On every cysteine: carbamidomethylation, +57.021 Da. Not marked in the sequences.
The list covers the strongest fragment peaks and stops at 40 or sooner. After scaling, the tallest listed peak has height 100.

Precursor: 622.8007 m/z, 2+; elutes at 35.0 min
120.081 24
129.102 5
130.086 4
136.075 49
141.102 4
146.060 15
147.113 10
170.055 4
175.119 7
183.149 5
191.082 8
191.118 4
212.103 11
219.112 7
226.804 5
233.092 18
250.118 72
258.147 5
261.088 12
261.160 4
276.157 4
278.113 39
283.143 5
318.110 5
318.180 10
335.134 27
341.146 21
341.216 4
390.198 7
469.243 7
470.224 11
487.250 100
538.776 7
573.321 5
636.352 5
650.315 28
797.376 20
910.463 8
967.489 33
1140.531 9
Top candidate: NYGLFYPNEK
Confidence in the match: very high, 99%
Modifications: none
Chemical formula: C59H81N13O17
Precursor error: -0.4 ppm
Share of listed intensity explained: 82%
Bond coverage: 8 of 9
Observed mass: 1243.587 Da
Order not shown by the fragments: N1-Y2
Annotation: {"Imm-F": 120.081, "y1-H2O": 129.102, "y1-NH3": 130.086, "Imm-Y": 136.075, "y1": 147.113, "PN internal": 212.103, "a2": 250.118, "y2-H2O": 258.147, "b2-NH3": 261.088, "LF internal": 261.160, "y2": 276.157, "b2": 278.113, "b3-NH3": 318.110, "GLF internal": 318.180, "b3": 335.134, "PNE internal": 341.146, "y3": 390.198, "y4-H2O": 469.243, "y4-NH3": 470.224, "y4": 487.250, "y5": 650.315, "y6": 797.376, "y7": 910.463, "y8": 967.489}

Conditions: The sample analysed here came from Olea europaea subsp. europaea. Recorded for this sample: strain: cultivar Galega vulgar, embryogenic line; material: conditioned culture medium (secretome). Protease used: trypsin. Instrument used: Orbitrap Exploris 240.